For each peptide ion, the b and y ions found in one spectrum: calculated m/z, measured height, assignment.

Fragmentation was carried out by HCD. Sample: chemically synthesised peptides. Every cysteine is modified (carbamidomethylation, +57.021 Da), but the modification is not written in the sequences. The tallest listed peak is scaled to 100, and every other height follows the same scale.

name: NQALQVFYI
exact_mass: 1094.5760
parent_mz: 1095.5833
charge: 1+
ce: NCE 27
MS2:
243.109 | 60 <b2>
295.165 | 7 <y2>
314.146 | 100 <b3>
427.230 | 55 <b4>
442.234 | 5 <y3>
555.289 | 49 <b5>
654.357 | 69 <b6>
669.361 | 9 <y5>
801.425 | 26 <b7>
964.489 | 16 <b8>

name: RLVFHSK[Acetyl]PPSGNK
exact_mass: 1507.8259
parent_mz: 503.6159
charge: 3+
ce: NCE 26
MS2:
147.113 | 12 <y1>
261.156 | 2 <y2>
300.161 | 21 <y6 2+>
318.177 | 2 <y3>
327.198 | 17 <b5 2+>
369.261 | 2 <b3>
370.714 | 10 <b6 2+>
385.214 | 3 <y7 2+>
405.209 | 2 <y4>
428.730 | 8 <y8 2+>
455.767 | 59 <b7 2+>
497.259 | 5 <y9 2+>
502.262 | 12 <y5>
504.293 | 100 <b8 2+>
516.329 | 20 <b4>
596.335 | 8 <b10 2+>
599.315 | 91 <y6>
624.846 | 8 <b11 2+>
653.388 | 26 <b5>
681.867 | 15 <b12 2+>
740.420 | 6 <b6>
769.420 | 7 <y7>
856.452 | 14 <y8>
910.526 | 27 <b7>

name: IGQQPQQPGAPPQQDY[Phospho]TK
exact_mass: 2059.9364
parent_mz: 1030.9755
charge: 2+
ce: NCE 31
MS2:
299.171 | 12 <b3>
427.230 | 14 <b4>
491.190 | 4 <y3>
524.283 | 2 <b5>
606.217 | 5 <y4>
652.341 | 9 <b6>
780.400 | 17 <b7>
817.864 | 8 <y14 2+>
877.453 | 1 <b8>
959.387 | 8 <y7>
1005.511 | 16 <b10>
1056.440 | 100 <y8>
1127.477 | 6 <y9>
1184.498 | 6 <y10>
1281.551 | 57 <y11>
1634.721 | 10 <y14>

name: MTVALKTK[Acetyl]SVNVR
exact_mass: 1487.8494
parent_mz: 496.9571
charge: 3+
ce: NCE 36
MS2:
175.119 | 9 <y1>
233.095 | 15 <b2>
388.230 | 8 <y3>
487.299 | 51 <y4>
543.835 | 15 <y9 2+>
574.331 | 29 <y5>
579.354 | 22 <y10 2+>
628.888 | 15 <y11 2+>
679.412 | 7 <y12 2+>
744.436 | 32 <y6>
745.428 | 7 <b7>
845.484 | 100 <y7>
973.579 | 38 <y8>
1086.663 | 13 <y9>
1157.700 | 12 <y10>

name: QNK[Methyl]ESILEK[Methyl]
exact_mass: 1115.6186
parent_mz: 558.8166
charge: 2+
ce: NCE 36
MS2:
161.128 | 100 <y1>
243.109 | 3 <b2>
290.171 | 42 <y2>
403.255 | 22 <y3>
437.766 | 29 <y7 2+>
494.787 | 32 <y8 2+>
514.262 | 5 <b4>
516.339 | 5 <y4>
601.294 | 18 <b5>
603.371 | 35 <y5>
714.378 | 28 <b6>
732.414 | 54 <y6>
827.462 | 9 <b7>
874.524 | 35 <y7>
956.505 | 15 <b8>

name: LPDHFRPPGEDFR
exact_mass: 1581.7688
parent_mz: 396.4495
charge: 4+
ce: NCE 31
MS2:
175.119 | 9 <y1>
322.187 | 100 <y2>
360.669 | 1 <y6 2+>
409.196 | 5 <y7 2+>
419.876 | 27 <y10 3+>
437.214 | 5 <y3>
458.218 | 7 <y11 3+>
487.246 | 7 <y8 2+>
490.569 | 14 <y12 3+>
560.780 | 32 <y9 2+>
566.257 | 8 <y4>
623.278 | 4 <y5>
629.310 | 34 <y10 2+>
686.823 | 22 <y11 2+>
720.331 | 4 <y6>
817.384 | 12 <y7>

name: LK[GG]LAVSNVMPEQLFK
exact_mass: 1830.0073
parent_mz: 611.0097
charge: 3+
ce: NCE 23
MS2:
147.113 | 1 <y1>
294.181 | 1 <y2>
356.229 | 1 <b2>
381.213 | 21 <y6 2+>
420.751 | 10 <b7 2+>
446.733 | 12 <y7 2+>
470.285 | 34 <b8 2+>
535.324 | 1 <y4>
535.805 | 5 <b9 2+>
540.350 | 1 <b4>
639.419 | 6 <b5>
664.366 | 1 <y5>
726.451 | 3 <b6>
761.419 | 100 <y6>
769.424 | 1 <b13 2+>
840.494 | 35 <b7>
892.460 | 30 <y7>
939.562 | 30 <b8>
991.528 | 3 <y8>
1070.603 | 6 <b9>

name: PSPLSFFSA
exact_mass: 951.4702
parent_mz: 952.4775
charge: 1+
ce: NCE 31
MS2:
185.092 | 27 <b2>
282.145 | 19 <b3>
395.229 | 63 <b4>
482.261 | 37 <b5>
629.329 | 25 <b6>
768.393 | 100 <y7>
776.398 | 20 <b7>
863.430 | 15 <b8>

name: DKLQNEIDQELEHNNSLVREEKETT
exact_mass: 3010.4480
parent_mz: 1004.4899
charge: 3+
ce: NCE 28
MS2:
244.129 | 88 <b2>
357.213 | 75 <b3>
478.251 | 25 <y4>
485.272 | 38 <b4>
607.293 | 12 <y5>
710.357 | 25 <y12 2+>
728.357 | 25 <b6>
778.887 | 62 <y13 2+>
796.881 | 25 <b13 2+>
841.441 | 12 <b7>
843.408 | 25 <y14 2+>
853.903 | 12 <b14 2+>
892.437 | 12 <y7>
899.950 | 38 <y15 2+>
956.468 | 38 <b8>
964.471 | 12 <y16 2+>
991.505 | 12 <y8>
1028.501 | 62 <y17 2+>
1086.014 | 62 <y18 2+>
1142.556 | 62 <y19 2+>
1207.078 | 38 <y20 2+>
1264.099 | 100 <y21 2+>
1328.128 | 50 <y22 2+>
1384.670 | 50 <y23 2+>